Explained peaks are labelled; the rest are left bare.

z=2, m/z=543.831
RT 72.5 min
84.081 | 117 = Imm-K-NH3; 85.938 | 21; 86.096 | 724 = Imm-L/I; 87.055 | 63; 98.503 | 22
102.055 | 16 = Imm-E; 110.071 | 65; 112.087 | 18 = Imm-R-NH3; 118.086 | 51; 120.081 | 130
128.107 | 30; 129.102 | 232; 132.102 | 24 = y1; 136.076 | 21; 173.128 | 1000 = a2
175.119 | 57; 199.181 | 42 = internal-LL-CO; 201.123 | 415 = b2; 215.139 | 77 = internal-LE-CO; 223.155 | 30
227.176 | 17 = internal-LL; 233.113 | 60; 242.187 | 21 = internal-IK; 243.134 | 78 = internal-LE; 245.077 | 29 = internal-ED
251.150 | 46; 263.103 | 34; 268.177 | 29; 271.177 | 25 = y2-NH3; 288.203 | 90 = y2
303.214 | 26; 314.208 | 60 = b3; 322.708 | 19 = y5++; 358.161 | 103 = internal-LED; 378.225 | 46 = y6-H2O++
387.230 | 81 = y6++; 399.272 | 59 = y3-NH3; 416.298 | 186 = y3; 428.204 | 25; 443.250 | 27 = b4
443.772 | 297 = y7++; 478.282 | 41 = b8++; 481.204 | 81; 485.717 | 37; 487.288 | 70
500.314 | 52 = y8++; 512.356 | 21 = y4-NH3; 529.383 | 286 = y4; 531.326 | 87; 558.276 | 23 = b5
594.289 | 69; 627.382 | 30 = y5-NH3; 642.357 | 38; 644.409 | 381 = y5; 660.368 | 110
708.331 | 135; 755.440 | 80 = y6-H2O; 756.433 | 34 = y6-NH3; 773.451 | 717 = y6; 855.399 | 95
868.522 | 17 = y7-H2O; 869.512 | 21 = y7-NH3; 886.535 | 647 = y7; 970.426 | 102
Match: SLLEDIKRL
P(correct): 0.99
Competing matches: none close
Calculated monoisotopic mass: 1085.6445 Da; Intensity explained: 77%; Cleavages seen: 8 of 8; Source protein: Centrosomal protein of 162 kDa (CEP162, Q5TB80); Precursor neutral mass: 1085.647 Da; Order not shown by the fragments: none
Probably co-isolated: HLDDINFDV, 2+, precursor 544.26. Ions: y1 at 118.086, y2 at 233.113, b2 at 251.150, b4 at 481.204, b5 at 594.289, b6 at 708.331, b7 at 855.399, b8 at 970.426

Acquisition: This sample is of Homo sapiens origin. The study characterises the HLA class I immunopeptidome of an Ewing sarcoma cell line expressing HLA-A*02:01 to find presented epitopes of the tumour-associated antigen LOXHD1. Cells were analysed before and after interferon gamma exposure, and the eluted peptides were fractionated into pools before LC-MS. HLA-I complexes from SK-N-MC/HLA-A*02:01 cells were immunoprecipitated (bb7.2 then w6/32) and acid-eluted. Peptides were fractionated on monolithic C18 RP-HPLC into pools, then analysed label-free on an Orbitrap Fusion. The sample: run type: fraction series; strain: SK-N-MC expressing HLA-A*02:01; material: cells; health: Ewing sarcoma; treatment: interferon gamma; dose: 100 IU/mL; time: 24 h; extract: HLA class I peptides (bb7.2 immunoprecipitation); fraction: 1. No protease was used to prepare these peptides. Precursors were fragmented using HCD; instrument: Orbitrap Fusion.